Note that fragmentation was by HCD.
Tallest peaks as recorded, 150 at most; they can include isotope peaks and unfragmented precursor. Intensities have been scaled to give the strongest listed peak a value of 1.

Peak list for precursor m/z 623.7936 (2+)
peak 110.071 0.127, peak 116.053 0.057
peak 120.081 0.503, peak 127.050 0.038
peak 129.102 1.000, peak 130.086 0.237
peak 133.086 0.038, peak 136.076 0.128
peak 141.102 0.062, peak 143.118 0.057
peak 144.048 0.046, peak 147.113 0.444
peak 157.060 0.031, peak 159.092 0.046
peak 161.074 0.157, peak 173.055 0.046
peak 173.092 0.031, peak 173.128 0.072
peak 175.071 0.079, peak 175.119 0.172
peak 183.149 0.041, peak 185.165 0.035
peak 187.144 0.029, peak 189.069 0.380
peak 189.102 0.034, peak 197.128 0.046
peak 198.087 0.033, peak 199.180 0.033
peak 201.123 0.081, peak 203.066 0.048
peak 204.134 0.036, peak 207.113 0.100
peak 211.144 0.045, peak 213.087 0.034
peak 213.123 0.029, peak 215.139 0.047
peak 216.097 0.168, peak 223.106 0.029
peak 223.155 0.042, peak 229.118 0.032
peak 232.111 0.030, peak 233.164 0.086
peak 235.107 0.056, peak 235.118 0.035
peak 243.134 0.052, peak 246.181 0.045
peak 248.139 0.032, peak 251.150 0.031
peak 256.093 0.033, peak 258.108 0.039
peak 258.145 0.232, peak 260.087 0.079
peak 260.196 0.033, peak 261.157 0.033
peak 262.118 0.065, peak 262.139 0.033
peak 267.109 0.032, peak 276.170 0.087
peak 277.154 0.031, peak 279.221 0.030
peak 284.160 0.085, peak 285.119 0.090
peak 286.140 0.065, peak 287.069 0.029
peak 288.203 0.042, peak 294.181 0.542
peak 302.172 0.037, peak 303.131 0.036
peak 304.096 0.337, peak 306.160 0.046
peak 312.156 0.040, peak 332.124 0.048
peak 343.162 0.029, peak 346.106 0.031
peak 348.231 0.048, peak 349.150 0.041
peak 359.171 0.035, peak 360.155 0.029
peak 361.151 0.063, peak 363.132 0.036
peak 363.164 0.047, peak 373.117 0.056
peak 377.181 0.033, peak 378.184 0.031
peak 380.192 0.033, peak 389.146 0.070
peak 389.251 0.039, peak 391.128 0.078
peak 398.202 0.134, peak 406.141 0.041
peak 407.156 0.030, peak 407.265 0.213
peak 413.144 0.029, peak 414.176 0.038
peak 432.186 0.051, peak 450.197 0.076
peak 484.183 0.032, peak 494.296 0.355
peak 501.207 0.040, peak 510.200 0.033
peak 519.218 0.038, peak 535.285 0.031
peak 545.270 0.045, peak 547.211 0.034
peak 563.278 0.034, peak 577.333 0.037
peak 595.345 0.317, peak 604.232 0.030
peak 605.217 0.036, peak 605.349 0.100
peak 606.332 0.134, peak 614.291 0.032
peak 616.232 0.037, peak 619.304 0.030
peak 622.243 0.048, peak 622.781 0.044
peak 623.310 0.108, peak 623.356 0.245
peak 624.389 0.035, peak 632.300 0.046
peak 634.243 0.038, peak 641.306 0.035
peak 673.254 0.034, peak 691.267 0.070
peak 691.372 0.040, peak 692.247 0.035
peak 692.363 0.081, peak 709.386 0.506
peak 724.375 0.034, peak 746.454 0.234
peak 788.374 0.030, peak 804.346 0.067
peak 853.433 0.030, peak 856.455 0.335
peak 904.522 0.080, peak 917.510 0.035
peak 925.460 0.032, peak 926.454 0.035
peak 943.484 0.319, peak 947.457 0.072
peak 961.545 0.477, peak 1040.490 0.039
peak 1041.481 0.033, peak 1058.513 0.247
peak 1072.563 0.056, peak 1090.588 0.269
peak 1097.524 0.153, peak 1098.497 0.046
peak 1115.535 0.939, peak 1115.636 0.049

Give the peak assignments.
147.113 is y1 | 294.181 is y2 | 407.265 is y3 | 494.296 is y4 | 595.345 is y5 | 709.386 is y6 | 856.455 is y7 | 943.484 is y8 | 1058.513 is y9 | 1115.535 is y10 | 189.069 is b2 | 304.096 is b3 | 391.128 is b4 | 129.102 is y1-H2O | 130.086 is y1-NH3 | 276.170 is y2-H2O | 277.154 is y2-NH3 | 389.251 is y3-H2O | 577.333 is y5-H2O | 691.372 is y6-H2O | 692.363 is y6-NH3 | 926.454 is y8-NH3 | 1097.524 is y10-H2O | 373.117 is b4-H2O | 161.074 is a2 | 363.132 is a4 | 173.055 is int GD | 173.128 is int SL-CO | 175.071 is int DS-CO | 198.087 is int NT-H2O | 201.123 is int SL | 203.066 is int DS | 207.113 is int SF-CO | 216.097 is int NT | 233.164 is int LF-CO | 235.107 is int SF | 260.087 is int GDS | 261.157 is int LF | 262.118 is int FN | 284.160 is int TSL-H2O | 285.119 is int NTS-H2O | 302.172 is int TSL | 303.131 is int NTS | 349.150 is int SFN | 363.164 is int FNT | 407.156 is int GDSF | 450.197 is int SFNT | 120.081 is imm. F

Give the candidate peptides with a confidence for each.
MGDSFNTSLFK
P(correct): 0.99
Could also be: -

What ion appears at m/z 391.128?
For m/z 391.128, the assignment is b4: the first 4 residues (MGDS), charge 1+.

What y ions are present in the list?
y1, y2, y3, y4, y5, y6, y7, y8, y9 and y10.

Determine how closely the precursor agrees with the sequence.
The calculated value is m/z 623.7923, and the resulting error is +2.1 ppm.